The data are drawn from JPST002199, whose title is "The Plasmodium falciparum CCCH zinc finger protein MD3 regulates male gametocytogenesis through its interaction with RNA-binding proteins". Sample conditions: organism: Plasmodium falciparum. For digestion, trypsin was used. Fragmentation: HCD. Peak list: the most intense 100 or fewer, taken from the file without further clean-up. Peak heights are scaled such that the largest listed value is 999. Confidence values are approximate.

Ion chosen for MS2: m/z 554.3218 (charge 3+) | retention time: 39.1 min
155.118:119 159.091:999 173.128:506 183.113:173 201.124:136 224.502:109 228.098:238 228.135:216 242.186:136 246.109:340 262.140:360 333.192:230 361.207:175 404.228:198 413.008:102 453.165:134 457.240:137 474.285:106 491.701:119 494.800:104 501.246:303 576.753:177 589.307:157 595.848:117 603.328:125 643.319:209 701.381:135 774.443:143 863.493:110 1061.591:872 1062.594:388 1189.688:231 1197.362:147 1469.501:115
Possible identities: {"LSSALKPTFLELVDK": "99%"}
Elemental formula: C77H129N17O23
Intensity explained: 50%
Cleavages seen: 9 of 14
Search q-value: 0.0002
Neutral mass: 1659.944 Da
Order taken from the database: S3-L5, P7-T8, F9-L10, D14-K15
Fragment assignments: 173.128: a2 | 183.113: b2-H2O | 201.124: b2 | 228.098: int SSA-H2O | 246.109: int SSA | 262.140: y2 | 361.207: y3 | 474.285: y4 | 603.328: y5 | 774.443: y14 2+ | 863.493: y7 | 1061.591: y9 | 1062.594: y9 iso1 | 1189.688: y10